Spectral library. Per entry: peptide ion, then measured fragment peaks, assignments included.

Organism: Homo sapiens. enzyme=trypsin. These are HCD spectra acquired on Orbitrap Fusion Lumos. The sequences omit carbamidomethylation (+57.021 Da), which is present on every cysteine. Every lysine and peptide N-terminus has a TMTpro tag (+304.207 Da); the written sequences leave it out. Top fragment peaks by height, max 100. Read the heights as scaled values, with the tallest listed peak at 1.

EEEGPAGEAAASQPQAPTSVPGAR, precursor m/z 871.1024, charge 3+
110.071 (0.11)
115.087 (0.03)
120.063 (0.02)
159.076 (0.03) "int. AS"
173.092 (0.02)
175.119 (0.05) "y1"
178.403 (0.10)
178.410 (0.77)
187.071 (0.10) "int. EG"
198.123 (0.03) "int. QP-CO"
212.103 (0.03) "int. AAS-H2O"
216.098 (0.03) "int. SQ"
226.118 (0.24) "int. QP"
230.113 (0.08) "int. AAS"
258.108 (0.10) "int. AGE"
297.155 (0.19) "int. PQA"
301.150 (0.03) "int. AAAS"
337.150 (0.04)
349.162 (0.03)
355.161 (0.06) "int. EGPA"
383.203 (0.08) "y4-NH3"
400.230 (0.42) "y4"
408.188 (0.03)
412.182 (0.04)
414.706 (0.09)
420.241 (0.03)
423.712 (0.19)
434.257 (0.06) "b1"
441.219 (0.02)
450.225 (0.10)
459.230 (0.15)
478.736 (0.03)
483.219 (0.03)
487.741 (0.17)
532.279 (0.03) "y11-NH3(2+)"
540.793 (0.11) "y11(2+)"
541.225 (0.02)
543.257 (0.04)
552.262 (0.22)
563.300 (0.06) "b2"
565.313 (0.03)
578.775 (0.02)
586.330 (0.04) "y6"
587.781 (0.10)
628.693 (0.02)
633.690 (0.03)
633.846 (0.04)
634.349 (0.07)
643.021 (0.03)
643.356 (0.04)
674.332 (0.04) "b3-H2O"
678.867 (0.03)
681.355 (0.02)
692.342 (0.16) "b3"
713.341 (0.02)
714.051 (0.03)
719.390 (0.07)
719.725 (0.10)
731.353 (0.07) "b4-H2O"
734.907 (0.04)
749.364 (0.26) "b4"
769.927 (0.06)
770.428 (0.10)
784.430 (0.45) "y8"
826.467 (0.05)
826.970 (0.07)
827.471 (0.09)
855.467 (0.18) "y9"
881.503 (0.03)
889.456 (0.04) "a6"
896.004 (0.04)
899.442 (0.05) "b6-H2O"
917.453 (0.38) "b6"
929.673 (0.03)
966.500 (0.03) "y10-NH3"
974.474 (0.10) "b7"
983.526 (0.05) "y10"
1075.526 (0.03) "a8"
1080.578 (1.00) "y11"
1103.517 (0.19) "b8"
1174.554 (0.13) "b9"
1191.608 (0.05) "y12-NH3"
1208.637 (0.06) "y12"
1245.592 (0.12) "b10"
1256.586 (0.02)
1295.667 (0.12) "y13"
1296.672 (0.13) "y13 M+1"
1316.628 (0.08) "b11"
1325.611 (0.04)
1349.685 (0.03) "y14-NH3"
1366.705 (0.04) "y14"
1367.709 (0.07) "y14 M+1"
1385.651 (0.05) "b12-H2O"
1403.666 (0.05) "b12"
1420.690 (0.03)
1437.743 (0.02) "y15"
1513.701 (0.05) "b13-H2O"
1514.711 (0.07) "b13-H2O M+1"
1531.719 (0.09) "b13"
1822.166 (0.06)
Assignment confidence: 99%

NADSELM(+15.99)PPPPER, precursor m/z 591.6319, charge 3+
120.081 (0.01)
166.053 (0.06)
167.118 (0.02) "int. PP-CO"
175.119 (0.07) "y1"
178.405 (0.14)
178.412 (0.12)
180.102 (0.06)
181.097 (0.01)
195.113 (0.03) "int. PP"
199.071 (0.05) "int. SE-H2O"
217.082 (0.03) "int. SE"
217.100 (0.01)
230.170 (0.02)
249.637 (0.06) "y4(2+)"
261.127 (0.01) "int. LM(+15.99)"
265.122 (0.01)
284.161 (0.02)
298.163 (0.15) "y5(2+)"
303.165 (0.03)
303.200 (0.01)
305.214 (0.03) "cleaved tag"
314.098 (0.01)
328.671 (0.02)
337.676 (0.02)
338.684 (0.01)
341.182 (0.02)
342.166 (0.02)
346.690 (0.17) "y6(2+)"
373.714 (0.02)
381.228 (0.03)
381.729 (0.03)
384.188 (0.03) "y3-NH3"
388.208 (0.05) "y7-CH4SO(2+)"
388.289 (0.02)
401.214 (0.04) "y3"
402.196 (0.07)
411.202 (0.01) "y7-H2O(2+)"
419.258 (0.06) "b1"
420.207 (0.02) "y7(2+)"
435.736 (0.03)
438.235 (0.04)
439.219 (0.01)
446.250 (0.01)
451.320 (0.06)
457.232 (0.01)
462.301 (0.01) "a2"
481.240 (0.05) "y4-NH3"
490.295 (0.07) "b2"
498.267 (0.24) "y4"
508.342 (0.01)
509.262 (0.01)
518.261 (0.03) "int. PPPPE"
535.288 (0.02)
535.326 (0.04)
536.271 (0.04)
538.353 (0.03)
558.358 (0.02)
564.297 (0.01)
566.347 (0.01)
570.300 (0.10) "p-CH4SO(3+)"
578.293 (0.05) "y5-NH3"
595.320 (0.28) "y5"
604.320 (0.02)
605.322 (0.26) "b3"
607.338 (0.01)
608.341 (0.01)
618.362 (0.01)
627.369 (0.02)
632.340 (0.02)
653.379 (0.03)
664.360 (0.01)
665.416 (0.01)
674.344 (0.10) "b4-H2O"
691.398 (0.02)
692.371 (1.00) "y6"
741.426 (0.02)
755.426 (0.04)
768.386 (0.01)
774.877 (0.01)
775.407 (0.08) "y7-CH4SO"
776.890 (0.01)
777.387 (0.02)
789.441 (0.01)
793.401 (0.09) "a5"
803.386 (0.06) "b5-H2O"
820.394 (0.04)
821.396 (0.84) "b5"
839.408 (0.07) "y7"
849.457 (0.02)
888.483 (0.02)
906.485 (0.04) "a6"
916.471 (0.03) "b6-H2O"
929.666 (0.01)
933.481 (0.01)
934.480 (0.22) "b6"
952.491 (0.01) "y8"
1017.517 (0.03) "b7-CH4SO"
1081.515 (0.04) "b7"
Assignment confidence: 99%

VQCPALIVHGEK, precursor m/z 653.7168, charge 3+
110.071 (0.32) "H immonium"
120.081 (0.02)
141.102 (0.04) "int. PA-CO"
166.061 (0.02)
169.097 (0.06) "int. PA"
178.404 (0.06)
178.410 (0.23)
195.087 (0.05) "int. HG"
209.139 (0.03) "int. VH-CO"
220.108 (0.03)
230.170 (0.09)
232.177 (0.02)
233.180 (0.04)
237.134 (0.07) "int. VH"
266.674 (0.05)
275.188 (0.08)
282.181 (0.06) "int. PAL"
289.096 (0.02) "int. QC"
301.185 (0.05)
305.214 (0.10) "cleaved tag"
323.225 (0.08)
324.130 (0.02) "int. HGE"
329.128 (0.05) "int. CPA"
346.690 (0.27)
349.711 (0.09)
376.288 (0.05) "a1"
387.725 (0.62) "y4(2+)"
388.288 (0.05)
395.216 (0.32)
395.265 (0.02) "int. PALI"
404.283 (0.18) "b1"
416.737 (0.02)
419.741 (0.03)
430.735 (0.46)
437.260 (0.11) "y5(2+)"
442.212 (0.02) "int. CPAL"
450.318 (0.02)
451.320 (0.37) "y1"
477.299 (0.02)
487.277 (0.15)
493.802 (0.04) "y6(2+)"
532.342 (0.25) "b2"
543.819 (0.04)
548.373 (0.06)
550.344 (0.02) "y7(2+)"
562.352 (0.03) "y2-H2O"
580.363 (0.20) "y2"
582.346 (0.04)
590.348 (0.02)
601.364 (0.10)
613.308 (0.02)
614.306 (0.03)
618.321 (0.02)
619.324 (0.03)
634.389 (0.05) "y9(2+)"
636.382 (0.05)
637.384 (1.00) "y3"
661.883 (0.03) "b9(2+)"
663.379 (0.03)
664.378 (0.06) "a3"
690.393 (0.03) "b10(2+)"
691.370 (0.03)
692.373 (0.64) "b3"
714.404 (0.03) "y10(2+)"
734.417 (0.07)
754.915 (0.03) "b11(2+)"
756.432 (0.02) "y4-H2O"
769.921 (0.03) "y11-NH3(2+)"
773.440 (0.04)
774.443 (0.76) "y4"
778.433 (0.02) "y11(2+)"
832.469 (0.07) "a5"
859.461 (0.04)
860.462 (0.72) "b5"
865.496 (0.03)
873.512 (0.35) "y5"
881.451 (0.04)
890.991 (0.03)
899.005 (0.02)
899.503 (0.10)
900.003 (0.15)
902.010 (0.11)
902.511 (0.13)
945.552 (0.10) "a6"
972.545 (0.03)
973.546 (0.70) "b6"
986.595 (0.15) "y6"
1058.636 (0.02) "a7"
1085.630 (0.02)
1086.630 (0.39) "b7"
1099.679 (0.05) "y7"
1185.698 (0.30) "b8"
1267.770 (0.10) "y9"
1427.799 (0.03) "y10"
1636.859 (0.03)
1638.857 (0.04)
1644.877 (0.02)
1646.886 (0.03)
1648.896 (0.05)
1650.894 (0.03)
Assignment confidence: 99%

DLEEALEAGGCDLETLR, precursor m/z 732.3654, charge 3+
113.385 (0.02)
121.278 (0.02)
155.082 (0.01)
157.134 (0.03) "int. AL-CO"
173.092 (0.02) "int. EA-CO"
175.119 (0.12) "y1"
178.408 (0.33)
183.076 (0.03) "int. EA-H2O"
185.128 (0.02) "int. AL"
201.087 (0.02) "int. EA"
215.139 (0.03) "int. TL"
241.082 (0.03) "int. EE-H2O"
243.134 (0.10) "int. LE"
259.093 (0.03) "int. EE"
275.081 (0.02) "int. GGC"
276.065 (0.02) "int. CD"
288.203 (0.04) "y2"
297.119 (0.01)
314.171 (0.03) "int. EAL"
331.688 (0.07)
333.086 (0.02) "int. GCD"
372.224 (0.01) "y3-NH3"
387.204 (0.01)
389.149 (0.01) "int. CDL"
389.251 (0.12) "y3"
390.108 (0.03) "int. GGCD"
396.209 (0.22)
420.242 (0.09) "b1"
431.728 (0.19)
453.721 (0.02) "y7(2+)"
461.145 (0.02)
488.270 (0.03)
518.294 (0.11) "y4"
532.324 (0.01)
533.326 (0.18) "b2"
552.792 (0.02)
572.178 (0.01)
631.378 (0.22) "y5"
634.374 (0.02) "a3"
661.367 (0.02)
662.369 (0.32) "b3"
728.393 (0.02) "y6-H2O"
746.405 (0.14) "y6"
763.415 (0.04) "a4"
773.400 (0.02) "b4-H2O"
790.409 (0.03)
791.411 (0.64) "b4"
834.453 (0.05) "a5"
844.438 (0.05) "b5-H2O"
861.446 (0.05)
862.448 (1.00) "b5"
906.435 (0.09) "y7"
947.537 (0.02) "a6"
957.521 (0.01) "b6-H2O"
963.456 (0.27) "y8"
974.527 (0.01)
975.532 (0.18) "b6"
1002.467 (0.02) "y9-H2O"
1003.456 (0.02) "y9-NH3"
1020.477 (0.80) "y9"
1073.503 (0.01) "y10-H2O"
1076.579 (0.01) "a7"
1091.514 (0.51) "y10"
1104.574 (0.10) "b7"
1175.610 (0.03) "b8"
1202.545 (0.07) "y11-H2O"
1220.557 (0.27) "y11"
1333.640 (0.05) "y12"
Assignment confidence: 99%